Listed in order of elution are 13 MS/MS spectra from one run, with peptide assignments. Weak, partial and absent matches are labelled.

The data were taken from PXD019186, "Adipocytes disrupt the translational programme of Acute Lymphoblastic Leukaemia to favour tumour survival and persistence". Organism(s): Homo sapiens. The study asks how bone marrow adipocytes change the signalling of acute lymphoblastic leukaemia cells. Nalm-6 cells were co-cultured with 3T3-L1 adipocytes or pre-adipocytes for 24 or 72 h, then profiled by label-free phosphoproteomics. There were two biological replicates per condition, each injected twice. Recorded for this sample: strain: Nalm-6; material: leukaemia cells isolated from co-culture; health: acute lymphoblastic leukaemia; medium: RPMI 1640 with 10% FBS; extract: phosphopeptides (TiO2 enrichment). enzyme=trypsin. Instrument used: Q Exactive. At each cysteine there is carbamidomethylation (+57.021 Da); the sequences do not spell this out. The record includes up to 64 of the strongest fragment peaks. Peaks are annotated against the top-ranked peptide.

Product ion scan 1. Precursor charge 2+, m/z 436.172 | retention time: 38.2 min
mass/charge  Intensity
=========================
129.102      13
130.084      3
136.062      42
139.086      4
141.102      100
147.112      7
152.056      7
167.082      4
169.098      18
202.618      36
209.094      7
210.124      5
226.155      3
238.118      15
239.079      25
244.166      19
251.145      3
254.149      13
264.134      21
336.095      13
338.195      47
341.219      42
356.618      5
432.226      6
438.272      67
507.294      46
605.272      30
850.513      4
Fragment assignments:
| m/z | ion |
|---|---|
| 147.112 | y1+ +K |
| 244.166 | y2+ +P |
| 341.219 | y3+ +P |
| 438.272 | y4+ +P |
| 605.272 | y5+ +S[Phospho] |
| 129.102 | y1-H2O+ |
| 130.084 | y1-NH3+ |
| 226.155 | y2-H2O+ |
| 507.294 | y5-H3PO4+ |
| 254.149 | y5-H3PO4++ |
| 169.098 | b2-H3PO4+ |
| 336.095 | b3-H3PO4+ |
| 239.079 | a2+ |
Proposed sequence: S[Phospho]VS[Phospho]PPPK (0.99)
Protein match: Serine/arginine-rich splicing factor 6 (SRSF6, Q13247)
Location: 314-320
Neutral mass: 870.329 Da

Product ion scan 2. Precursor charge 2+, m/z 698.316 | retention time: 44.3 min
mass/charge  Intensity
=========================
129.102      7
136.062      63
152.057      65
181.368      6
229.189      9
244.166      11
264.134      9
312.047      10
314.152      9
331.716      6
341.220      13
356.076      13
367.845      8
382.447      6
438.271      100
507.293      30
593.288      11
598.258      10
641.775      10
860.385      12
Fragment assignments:
| m/z | ion |
|---|---|
| 244.166 | y2+ +PK |
| 341.220 | y3+ +P |
| 438.271 | y4+ +P |
| 598.258 | y10++ |
| 641.775 | y11++ +S |
| 129.102 | y1-H2O+ |
| 507.293 | y5-H3PO4+ |
| 314.152 | b3-H2O+ |
| 860.385 | b8-H3PO4+ |
Proposed sequence: LSMEDSKS[Phospho]PPPK (0.90); else LSMEDS[Phospho]KSPPPK (0.05)
Localization is not certain.
Protein match: Regulation of nuclear pre-mRNA domain-containing protein 1B (RPRD1B, Q9NQG5)
Location: 127-138
Neutral mass: 1394.617 Da

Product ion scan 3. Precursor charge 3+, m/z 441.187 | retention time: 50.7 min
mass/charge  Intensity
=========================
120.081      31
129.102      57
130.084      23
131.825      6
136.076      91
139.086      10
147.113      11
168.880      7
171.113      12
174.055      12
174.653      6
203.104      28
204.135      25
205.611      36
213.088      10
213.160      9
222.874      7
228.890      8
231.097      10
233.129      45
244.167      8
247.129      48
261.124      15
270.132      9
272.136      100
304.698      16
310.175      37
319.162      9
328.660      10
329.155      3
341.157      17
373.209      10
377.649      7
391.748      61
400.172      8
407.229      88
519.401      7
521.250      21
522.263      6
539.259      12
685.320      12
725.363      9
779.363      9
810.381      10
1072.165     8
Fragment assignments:
| m/z | ion |
|---|---|
| 147.113 | y1+ +K |
| 310.175 | y2+ +Y |
| 407.229 | y3+ +P |
| 685.320 | y5+ +YD |
| 272.136 | b2+ +RD |
| 129.102 | y1-H2O+ |
| 130.084 | y1-NH3+ |
| 341.157 | b3-H3PO4+ |
| 539.259 | b5-H3PO4+ |
| 270.132 | b5-H3PO4++ |
| 213.088 | int(DP) |
| 233.129 | int(PY-CO) |
| 261.124 | int(PY) |
| 136.076 | Imm-Y |
Proposed sequence: RDS[Phospho]PTYDPYK (0.95)
Protein match: CLK4-associating serine/arginine rich protein (CLASRP, Q8N2M8)
Location: 292-301
Neutral mass: 1320.539 Da

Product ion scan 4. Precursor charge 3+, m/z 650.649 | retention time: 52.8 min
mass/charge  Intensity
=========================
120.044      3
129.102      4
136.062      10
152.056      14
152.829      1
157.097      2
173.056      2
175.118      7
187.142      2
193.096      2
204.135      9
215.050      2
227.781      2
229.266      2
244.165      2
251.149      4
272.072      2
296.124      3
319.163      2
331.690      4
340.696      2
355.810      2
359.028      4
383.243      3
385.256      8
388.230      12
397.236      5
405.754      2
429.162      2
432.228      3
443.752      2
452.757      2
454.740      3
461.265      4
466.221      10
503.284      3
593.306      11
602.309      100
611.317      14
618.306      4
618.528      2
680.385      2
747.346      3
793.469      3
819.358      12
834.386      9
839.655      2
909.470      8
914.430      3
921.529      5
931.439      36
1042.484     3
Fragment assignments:
| m/z | ion |
|---|---|
| 204.135 | y2+ +GK |
| 319.163 | y3+ +D |
| 503.284 | y5+ +LA |
| 618.306 | y6+ +D |
| 747.346 | y7+ +E |
| 834.386 | y8+ +S |
| 931.439 | y9+ +P |
| 466.221 | y9++ |
| 602.309 | b10++ |
| 129.102 | y1-H2O+ |
| 1042.484 | y10-NH3+ |
| 680.385 | b6-H3PO4+ |
| 340.696 | b6-H3PO4++ |
| 793.469 | b7-H3PO4+ |
| 397.236 | b7-H3PO4++ |
| 921.529 | b8-H3PO4+ |
| 461.265 | b8-H3PO4++ |
| 173.056 | int(DG) |
| 429.162 | int(PSED) |
Proposed sequence: RKPSQT[Phospho]LQPSEDLADGK (0.55); else RKPS[Phospho]QTLQPSEDLADGK (0.45)
Localization is not certain.
Protein match: PR domain zinc finger protein 2 (PRDM2, Q13029)
Location: 418-434
Neutral mass: 1948.925 Da

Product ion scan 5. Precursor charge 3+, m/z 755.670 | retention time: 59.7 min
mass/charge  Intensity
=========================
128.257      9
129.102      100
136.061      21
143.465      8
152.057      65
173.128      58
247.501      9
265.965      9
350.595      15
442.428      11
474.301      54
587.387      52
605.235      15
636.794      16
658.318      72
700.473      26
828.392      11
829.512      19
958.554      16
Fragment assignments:
| m/z | ion |
|---|---|
| 474.301 | y4+ |
| 587.387 | y5+ +L |
| 700.473 | y6+ +I |
| 829.512 | y7+ +E |
| 958.554 | y8+ +E |
| 129.102 | y1-H2O+ |
| 605.235 | b10-H3PO4++ |
Proposed sequence: S[Phospho]LKESEQES[Phospho]EEEILAQKK (0.35); else S[Phospho]LKES[Phospho]EQESEEEILAQKK (0.30); else SLKES[Phospho]EQES[Phospho]EEEILAQKK (0.25)
Localization is not certain.
Protein match: HIRA-interacting protein 3 (HIRIP3, Q9BW71)
Location: 219-236
Neutral mass: 2263.988 Da

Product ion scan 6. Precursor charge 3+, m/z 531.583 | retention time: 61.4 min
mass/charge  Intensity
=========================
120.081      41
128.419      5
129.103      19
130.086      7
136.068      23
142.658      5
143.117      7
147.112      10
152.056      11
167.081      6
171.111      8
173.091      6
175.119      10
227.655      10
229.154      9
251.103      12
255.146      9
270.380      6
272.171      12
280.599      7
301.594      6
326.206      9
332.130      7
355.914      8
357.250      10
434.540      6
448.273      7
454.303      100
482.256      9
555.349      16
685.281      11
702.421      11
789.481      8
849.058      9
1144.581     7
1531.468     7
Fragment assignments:
| m/z | ion |
|---|---|
| 147.112 | y1+ +K |
| 357.250 | y3+ +PL |
| 454.303 | y4+ +P |
| 227.655 | y4++ |
| 555.349 | y5+ +T |
| 702.421 | y6+ +F |
| 129.103 | y1-H2O+ |
| 130.086 | y1-NH3+ |
| 120.081 | Imm-F |
Proposed sequence: KHS[Phospho]EEAEFTPPLK (0.90)
Protein match: DNA-directed RNA polymerase I subunit RPA43 (POLR1F, Q3B726)
Location: 314-326
Neutral mass: 1591.727 Da

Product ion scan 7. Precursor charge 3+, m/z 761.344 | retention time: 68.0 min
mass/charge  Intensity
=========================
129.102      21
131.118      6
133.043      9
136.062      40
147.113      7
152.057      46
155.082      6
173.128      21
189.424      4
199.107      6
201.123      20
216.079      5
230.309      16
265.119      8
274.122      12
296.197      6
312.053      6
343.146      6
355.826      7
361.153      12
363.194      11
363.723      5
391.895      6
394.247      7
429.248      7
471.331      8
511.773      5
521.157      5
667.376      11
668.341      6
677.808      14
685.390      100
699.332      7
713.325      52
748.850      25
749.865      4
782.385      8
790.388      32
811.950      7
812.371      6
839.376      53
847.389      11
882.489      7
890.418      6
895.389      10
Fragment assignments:
| m/z | ion |
|---|---|
| 147.113 | y1+ +K |
| 363.194 | y3+ +SE |
| 685.390 | y6+ +PPK |
| 839.376 | y14++ |
| 201.123 | b2+ +IS |
| 129.102 | y1-H2O+ |
| 667.376 | y6-H2O+ |
| 790.388 | y14-H3PO4++ |
| 296.197 | b3-H2O+ |
| 173.128 | a2+ |
| 343.146 | int(SLC-H2O) |
| 361.153 | int(SLC) |
| 133.043 | Imm-C(cam) |
Proposed sequence: ISLCMPESQQQNT[Phospho]PPKSEK (0.85); else ISLCMPES[Phospho]QQQNTPPKSEK (0.05)
Localization is not certain.
Protein match: Probable JmjC domain-containing histone demethylation protein 2C (JMJD1C, Q15652)
Location: 1966-1984
Neutral mass: 2281.010 Da

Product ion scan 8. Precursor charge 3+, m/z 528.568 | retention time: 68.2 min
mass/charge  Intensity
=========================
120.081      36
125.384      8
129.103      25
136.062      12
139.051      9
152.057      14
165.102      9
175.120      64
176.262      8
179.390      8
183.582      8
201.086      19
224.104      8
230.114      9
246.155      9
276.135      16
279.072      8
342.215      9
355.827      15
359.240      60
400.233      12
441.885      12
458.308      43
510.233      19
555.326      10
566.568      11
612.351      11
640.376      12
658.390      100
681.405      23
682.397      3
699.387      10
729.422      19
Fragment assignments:
| m/z | ion |
|---|---|
| 175.120 | y1+ +R |
| 246.155 | y2+ +A |
| 359.240 | y3+ +L |
| 458.308 | y4+ +V |
| 658.390 | y6+ +EA |
| 729.422 | y7+ +A |
| 230.114 | b2+ +TQ |
| 342.215 | y3-NH3+ |
| 640.376 | y6-H2O+ |
| 510.233 | b6-H3PO4+ |
| 201.086 | int(AE) |
Proposed sequence: TQS[Phospho]PGGCSAEAVLAR (0.95)
Protein match: Protein HEXIM2 (HEXIM2, Q96MH2)
Location: 74-88
Neutral mass: 1582.682 Da

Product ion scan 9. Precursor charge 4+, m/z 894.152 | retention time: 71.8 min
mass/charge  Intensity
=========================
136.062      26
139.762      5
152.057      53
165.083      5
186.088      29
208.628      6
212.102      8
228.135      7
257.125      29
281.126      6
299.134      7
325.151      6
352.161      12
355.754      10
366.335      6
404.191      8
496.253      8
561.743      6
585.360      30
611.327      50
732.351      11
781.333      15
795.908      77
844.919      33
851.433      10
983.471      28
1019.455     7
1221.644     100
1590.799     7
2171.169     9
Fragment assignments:
| m/z | ion |
|---|---|
| 585.360 | y5+ |
| 1221.644 | y11+ |
| 611.327 | y11++ |
| 1590.799 | y15+ |
| 795.908 | y15++ |
| 186.088 | b2+ +NA |
| 257.125 | b3+ +A |
| 404.191 | b4+ +F |
| 851.433 | y16-NH3++ |
| 212.102 | int(PN) |
| 228.135 | int(VQ) |
| 281.126 | int(PNS-H2O) |
| 299.134 | int(PNS) |
| 496.253 | int(PGNVQ) |
Proposed sequence: NAAFGQSGGAGSDSNS[Phospho]PGNVQPNSAPSVESHPVLEK (0.40); else NAAFGQSGGAGSDS[Phospho]NSPGNVQPNSAPSVESHPVLEK (0.05); else NAAFGQS[Phospho]GGAGSDSNSPGNVQPNSAPSVESHPVLEK (0.05); else NAAFGQSGGAGS[Phospho]DSNSPGNVQPNSAPSVESHPVLEK (0.05)
Localization is not certain.
Neutral mass: 3572.579 Da

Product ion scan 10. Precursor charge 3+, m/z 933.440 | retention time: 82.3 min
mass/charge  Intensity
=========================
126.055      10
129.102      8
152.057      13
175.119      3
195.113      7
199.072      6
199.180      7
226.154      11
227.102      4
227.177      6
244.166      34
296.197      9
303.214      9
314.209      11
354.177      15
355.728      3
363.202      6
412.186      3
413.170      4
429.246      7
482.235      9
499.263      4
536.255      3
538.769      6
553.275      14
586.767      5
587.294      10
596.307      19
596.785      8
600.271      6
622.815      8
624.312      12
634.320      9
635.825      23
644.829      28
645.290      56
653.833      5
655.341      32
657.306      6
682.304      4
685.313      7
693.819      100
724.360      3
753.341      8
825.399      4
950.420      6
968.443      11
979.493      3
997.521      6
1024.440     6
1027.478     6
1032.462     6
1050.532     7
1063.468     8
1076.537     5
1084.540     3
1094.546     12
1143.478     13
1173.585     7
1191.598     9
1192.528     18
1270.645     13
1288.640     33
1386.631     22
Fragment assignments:
| m/z | ion |
|---|---|
| 244.166 | y2+ +PK |
| 429.246 | y4+ +GQ |
| 655.341 | y6+ +PE |
| 1024.440 | y9+ +TTS[Phospho] |
| 1192.528 | y11+ +PA |
| 645.290 | y12++ +P |
| 1386.631 | y13+ +P |
| 693.819 | y13++ |
| 227.177 | b2+ +LL |
| 314.209 | b3+ +S |
| 997.521 | b11+ |
| 129.102 | y1-H2O+ |
| 226.154 | y2-H2O+ |
| 724.360 | y7-H3PO4+ |
| 825.399 | y8-H3PO4+ |
| 1094.546 | y11-H3PO4+ |
| 1191.598 | y12-H3PO4+ |
| 596.307 | y12-H3PO4++ |
| 1288.640 | y13-H3PO4+ |
| 644.829 | y13-H3PO4++ |
| 685.313 | y13-NH3++ |
| 296.197 | b3-H2O+ |
| 979.493 | b11-H2O+ |
| 1050.532 | b12-H2O+ |
| 199.180 | a2+ |
| 195.113 | int(PP) |
| 227.102 | int(EP) |
| 354.177 | int(PGAQ) |
| 363.202 | int(PPPA) |
| 412.186 | int(PEGQ) |
| 482.235 | int(PGAQGA) |
Proposed sequence: LLSMPGAQGAAAAGSEPPPATTS[Phospho]PEGQPK (0.80); else LLSMPGAQGAAAAGSEPPPATT[Phospho]SPEGQPK (0.05)
Localization is not certain.
Protein match: Histone-lysine N-methyltransferase EHMT2 (EHMT2, Q96KQ7)
Location: 151-179
Neutral mass: 2797.298 Da

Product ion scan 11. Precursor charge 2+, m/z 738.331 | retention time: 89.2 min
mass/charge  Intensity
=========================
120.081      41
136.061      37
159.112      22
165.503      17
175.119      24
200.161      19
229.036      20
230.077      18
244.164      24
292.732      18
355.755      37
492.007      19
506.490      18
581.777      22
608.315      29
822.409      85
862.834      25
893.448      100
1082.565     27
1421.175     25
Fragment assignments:
| m/z | ion |
|---|---|
| 175.119 | y1+ +R |
| 608.315 | y5+ |
| 822.409 | y7+ +DV |
| 893.448 | y8+ +A |
| 120.081 | Imm-F |
Proposed sequence: GTSGS[Phospho]LADVFANTR (0.40); else GTS[Phospho]GSLADVFANTR (0.30); else GT[Phospho]SGSLADVFANTR (0.20)
Localization is not certain.
Protein match: Disco-interacting protein 2 homolog B (DIP2B, Q9P265)
Location: 199-212
Neutral mass: 1474.647 Da

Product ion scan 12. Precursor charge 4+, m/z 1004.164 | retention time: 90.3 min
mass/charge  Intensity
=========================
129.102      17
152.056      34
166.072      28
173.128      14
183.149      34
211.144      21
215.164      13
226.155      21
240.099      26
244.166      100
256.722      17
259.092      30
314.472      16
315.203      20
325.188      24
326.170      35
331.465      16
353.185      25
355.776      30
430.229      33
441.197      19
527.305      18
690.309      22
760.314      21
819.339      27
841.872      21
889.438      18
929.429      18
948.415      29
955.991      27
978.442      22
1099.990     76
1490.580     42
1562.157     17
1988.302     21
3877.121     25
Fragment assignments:
| m/z | ion |
|---|---|
| 244.166 | y2+ +PK |
| 315.203 | y3+ +A |
| 430.229 | y4+ +D |
| 690.309 | y6+ +ME |
| 819.339 | y7+ +E |
| 948.415 | y8+ +E |
| 929.429 | b15++ |
| 129.102 | y1-H2O+ |
| 226.155 | y2-H2O+ |
| 1490.580 | y13-H3PO4+ |
| 240.099 | b2-NH3+ |
| 353.185 | b3-NH3+ |
| 978.442 | b16-NH3++ |
| 1099.990 | b18-NH3++ |
| 183.149 | int(PL-CO) |
| 211.144 | int(PL) |
| 259.092 | int(EE) |
| 325.188 | int(NPL) |
| 326.170 | int(PLD) |
| 441.197 | int(PLDD) |
Proposed sequence: QQLEEEEENFSRPQIDENPLDDNS[Phospho]EEEMEDAPK (0.65); else QQLEEEEENFS[Phospho]RPQIDENPLDDNSEEEMEDAPK (0.20)
Localization is not certain.
Protein match: DnaJ homolog subfamily C member 21 (DNAJC21, Q5F1R6)
Location: 347-379
Neutral mass: 4012.627 Da

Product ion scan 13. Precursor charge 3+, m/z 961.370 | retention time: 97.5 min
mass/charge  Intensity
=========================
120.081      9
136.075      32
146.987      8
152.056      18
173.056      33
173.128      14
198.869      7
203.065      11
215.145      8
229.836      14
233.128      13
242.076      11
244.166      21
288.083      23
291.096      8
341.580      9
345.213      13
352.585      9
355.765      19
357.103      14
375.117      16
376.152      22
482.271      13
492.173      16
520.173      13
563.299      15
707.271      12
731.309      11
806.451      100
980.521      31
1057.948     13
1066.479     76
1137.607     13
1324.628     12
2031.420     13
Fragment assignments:
| m/z | ion |
|---|---|
| 244.166 | y2+ +PK |
| 345.213 | y3+ +T |
| 482.271 | y4+ +H |
| 806.451 | y7+ +PQV |
| 1324.628 | y11+ |
| 173.056 | b2+ +DG |
| 288.083 | b3+ +D |
| 375.117 | b4+ +S |
| 233.128 | y4-NH3++ |
| 1066.479 | y18-H3PO4++ |
| 357.103 | b4-H2O+ |
| 520.173 | b5-H2O+ |
| 203.065 | int(DS) |
| 376.152 | int(YDP) |
| 120.081 | Imm-F |
| 136.075 | Imm-Y |
Proposed sequence: DGDSYDPYDFS[Phospho]DTEEEMPQVHTPK (0.60); else DGDSYDPYDFSDT[Phospho]EEEMPQVHTPK (0.20)
Localization is not certain.
Protein match: DNA replication licensing factor MCM3 (MCM3, P25205)
Location: 701-724
Neutral mass: 2881.088 Da